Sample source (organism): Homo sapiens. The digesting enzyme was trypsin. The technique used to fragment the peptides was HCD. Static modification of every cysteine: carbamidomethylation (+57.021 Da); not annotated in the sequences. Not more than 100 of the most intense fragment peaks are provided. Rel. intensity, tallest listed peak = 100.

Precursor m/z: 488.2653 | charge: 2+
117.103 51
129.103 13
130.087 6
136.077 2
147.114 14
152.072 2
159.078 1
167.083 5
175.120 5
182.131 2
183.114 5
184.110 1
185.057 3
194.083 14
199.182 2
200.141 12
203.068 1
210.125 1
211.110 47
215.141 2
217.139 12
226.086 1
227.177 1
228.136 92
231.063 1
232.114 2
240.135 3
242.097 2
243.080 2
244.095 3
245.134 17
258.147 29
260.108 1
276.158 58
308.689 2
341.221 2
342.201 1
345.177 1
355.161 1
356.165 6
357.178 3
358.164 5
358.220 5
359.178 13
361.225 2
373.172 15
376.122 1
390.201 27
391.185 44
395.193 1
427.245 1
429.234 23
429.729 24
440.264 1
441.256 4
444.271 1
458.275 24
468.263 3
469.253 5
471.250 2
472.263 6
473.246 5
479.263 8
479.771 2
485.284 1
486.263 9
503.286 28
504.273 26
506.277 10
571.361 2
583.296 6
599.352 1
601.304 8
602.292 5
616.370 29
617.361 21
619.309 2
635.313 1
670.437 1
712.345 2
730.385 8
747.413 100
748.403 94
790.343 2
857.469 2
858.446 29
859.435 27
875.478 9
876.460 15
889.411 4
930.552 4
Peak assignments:
147.114	y1
276.158	y2
391.185	y3
504.273	y4
617.361	y5
748.403	y6
876.460	y7
228.136	b2
359.178	b3
472.263	b4
129.103	y1-18
130.087	y1-17
258.147	y2-18
373.172	y3-18
486.263	y4-18
599.352	y5-18
730.385	y6-18
858.446	y7-18
859.435	y7-17
429.729	y7-18(2+)
210.125	b2-18
211.110	b2-17
200.141	a2
444.271	a4
479.263	p-18(2+)
199.182	internal-LL-28
217.139	internal-ML-28
227.177	internal-LL
232.114	internal-QM-28
245.134	internal-ML
260.108	internal-QM
358.164	internal-LN(deam)E
358.220	internal-MLL
471.250	internal-LLN(deam)E
473.246	internal-MLLN(deam)
Ranked matches:
1. VQMLLN(deam)EK - almost certain, 98%
Modified residues: deamidation on N6; Molecular formula: C42H74N10O14S; Precursor error: +5.5 ppm; Bonds covered: 7 of 7; Measured neutral mass: 974.516 Da; Order taken from the database: none